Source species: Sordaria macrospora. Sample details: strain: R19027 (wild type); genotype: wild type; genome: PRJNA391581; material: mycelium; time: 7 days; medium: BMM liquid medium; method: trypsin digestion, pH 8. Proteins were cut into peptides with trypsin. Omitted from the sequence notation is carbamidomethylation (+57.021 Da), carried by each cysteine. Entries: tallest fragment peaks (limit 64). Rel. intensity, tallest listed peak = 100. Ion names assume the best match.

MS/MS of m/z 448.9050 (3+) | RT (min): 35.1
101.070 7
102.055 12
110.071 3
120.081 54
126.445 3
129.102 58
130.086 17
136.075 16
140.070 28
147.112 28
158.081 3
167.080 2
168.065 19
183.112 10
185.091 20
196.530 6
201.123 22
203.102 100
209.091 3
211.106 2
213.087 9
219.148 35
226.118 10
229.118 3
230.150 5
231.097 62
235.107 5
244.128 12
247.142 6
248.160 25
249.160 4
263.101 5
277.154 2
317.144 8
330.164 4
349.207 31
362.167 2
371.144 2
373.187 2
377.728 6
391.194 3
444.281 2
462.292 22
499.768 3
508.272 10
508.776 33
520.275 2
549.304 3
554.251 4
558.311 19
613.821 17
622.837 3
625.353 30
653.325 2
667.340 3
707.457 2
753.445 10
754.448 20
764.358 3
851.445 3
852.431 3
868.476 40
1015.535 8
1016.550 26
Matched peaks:
147.112 y(1)+ +K
248.160 y(2)+ +T
349.207 y(3)+ +T
462.292 y(4)+ +I
625.353 y(5)+ +Y
753.445 y(6)+ +K
868.476 y(7)+ +D
1015.535 y(8)+ +F
508.272 y(8)++
231.097 b(2)+ +TE
330.164 b(3)+ +V
129.102 y(1)-H2O+
130.086 y(1)-NH3+
230.150 y(2)-H2O+
444.281 y(4)-H2O+
851.445 y(7)-NH3+
499.768 y(8)-NH3++
613.821 y(10)-NH3++
213.087 b(2)-H2O+
203.102 a(2)+
201.123 int EV-CO
211.106 int EV-H2O
219.148 int VF-CO
229.118 int EV
235.107 int FD-CO
244.128 int DK
247.142 int VF
249.160 int YI-CO
263.101 int FD
277.154 int YI
362.167 int VFD
391.194 int FDK
520.275 int DKYI
102.055 immonium E
120.081 immonium F
136.075 immonium Y
Peptide call: TEVFDKYITTK
Confidence: confident, 99%
Close rivals: nothing close
Elemental formula: C62H97N13O20
Explained intensity: 73%
Backbone bonds with an ion: 9 of 10
From protein: AB hydrolase-1 domain-containing protein (SMACR_00027, A0A8S8ZHJ3)
Location: 344-354
Organism: Sordaria macrospora
Precursor neutral mass: 1343.693 Da
Order not fixed by the main ion series: T1-E2